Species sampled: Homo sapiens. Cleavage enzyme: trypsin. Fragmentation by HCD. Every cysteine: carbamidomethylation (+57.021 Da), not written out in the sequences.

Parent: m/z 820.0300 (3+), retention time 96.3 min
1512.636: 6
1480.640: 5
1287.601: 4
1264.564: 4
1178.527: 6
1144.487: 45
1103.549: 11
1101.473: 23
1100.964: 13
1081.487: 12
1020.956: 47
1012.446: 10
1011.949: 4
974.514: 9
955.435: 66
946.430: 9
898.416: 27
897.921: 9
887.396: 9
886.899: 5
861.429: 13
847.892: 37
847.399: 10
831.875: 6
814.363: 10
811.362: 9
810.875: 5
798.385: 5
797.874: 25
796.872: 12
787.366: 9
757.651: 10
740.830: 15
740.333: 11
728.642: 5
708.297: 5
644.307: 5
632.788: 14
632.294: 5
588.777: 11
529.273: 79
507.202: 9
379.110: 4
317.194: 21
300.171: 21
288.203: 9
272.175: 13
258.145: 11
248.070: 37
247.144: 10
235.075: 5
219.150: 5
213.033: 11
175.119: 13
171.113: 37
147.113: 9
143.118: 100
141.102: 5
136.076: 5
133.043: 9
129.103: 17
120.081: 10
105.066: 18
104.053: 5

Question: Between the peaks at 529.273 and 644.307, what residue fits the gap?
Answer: The gap is 115.034, which matches aspartate (D), residue mass 115.027.

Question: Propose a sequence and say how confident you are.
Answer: {"GISCMN(deam)TTLSESPFKCDPDAAR": "confident, 99%"}

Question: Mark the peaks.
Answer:
104.053: imm(M)
120.081: imm(F)
133.043: imm(C(cam))
143.118: a2
171.113: b2
175.119: y1
248.070: SC internal
258.145: b3
300.171: y3-17
317.194: y3
379.110: SCM internal
529.273: y5
588.777: y10^2
632.294: y11^2
644.307: y6
740.333: y13^2
740.830: y13^2 M+1
796.872: y14^2
847.399: y15^2
897.921: y16^2
946.430: y17-18^2
955.435: y17^2
1011.949: y18-18^2
1012.446: y18-17^2
1020.956: y18^2
1100.964: y19^2
1101.473: y19^2 M+1
1144.487: y20^2

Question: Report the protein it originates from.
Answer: Inorganic pyrophosphatase (PPA1, Q15181), residues 239 to 260.

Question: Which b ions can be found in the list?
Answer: b2 and b3.

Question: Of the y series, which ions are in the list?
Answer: y1, y3, y5, y6, y10, y11, y13, y14, y15, y16, y17, y18, y19 and y20.

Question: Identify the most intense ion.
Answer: The ion a2 accounts for m/z 143.118: the first 2 residues (GI), charge 1+, minus CO.